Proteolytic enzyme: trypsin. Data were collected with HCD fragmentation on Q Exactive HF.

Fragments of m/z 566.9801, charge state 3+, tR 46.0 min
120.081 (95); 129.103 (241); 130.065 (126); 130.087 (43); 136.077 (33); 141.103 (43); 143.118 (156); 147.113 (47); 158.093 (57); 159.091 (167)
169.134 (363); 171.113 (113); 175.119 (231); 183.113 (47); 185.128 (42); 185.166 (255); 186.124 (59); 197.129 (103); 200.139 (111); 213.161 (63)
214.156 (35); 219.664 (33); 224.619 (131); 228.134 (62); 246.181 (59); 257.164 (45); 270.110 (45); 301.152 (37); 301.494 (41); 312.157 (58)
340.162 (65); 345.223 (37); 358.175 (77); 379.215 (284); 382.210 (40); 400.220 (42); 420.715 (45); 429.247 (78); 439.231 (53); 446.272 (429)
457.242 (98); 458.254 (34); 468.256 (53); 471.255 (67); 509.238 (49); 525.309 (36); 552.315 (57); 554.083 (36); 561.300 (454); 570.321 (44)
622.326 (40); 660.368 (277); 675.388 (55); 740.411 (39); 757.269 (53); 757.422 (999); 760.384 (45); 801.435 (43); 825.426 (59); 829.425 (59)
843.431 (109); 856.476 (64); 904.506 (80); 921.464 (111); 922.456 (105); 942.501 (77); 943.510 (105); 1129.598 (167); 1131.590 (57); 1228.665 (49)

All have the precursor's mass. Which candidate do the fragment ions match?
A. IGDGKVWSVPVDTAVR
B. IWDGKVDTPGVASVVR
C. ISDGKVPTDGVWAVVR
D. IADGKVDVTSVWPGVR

The answer is IGDGKVWSVPVDTAVR, option A. Matched b and y fragment ions: 16 for A, 1 for B, 2 for C and 2 for D.

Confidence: confident, 99%
Identified fragments: 143.118: a2, 158.093: y1-NH3, 159.091: imm(W), 169.134: int VP-CO, 171.113: b2, 175.119: y1, 186.124: int GK, 197.129: int VP, 257.164: y2-NH3, 301.152: int DGK, 312.157: int PVD, 345.223: y3, 379.215: y7 2+, 400.220: int DGKV, 429.247: y4-NH3, 446.272: y4, 471.255: b5, 552.315: b6-H2O, 561.300: y5, 570.321: b6, 660.368: y6, 757.422: y7, 825.426: b8-H2O, 843.431: b8, 856.476: y8, 942.501: b9, 943.510: y9, 1129.598: y10, 1228.665: y11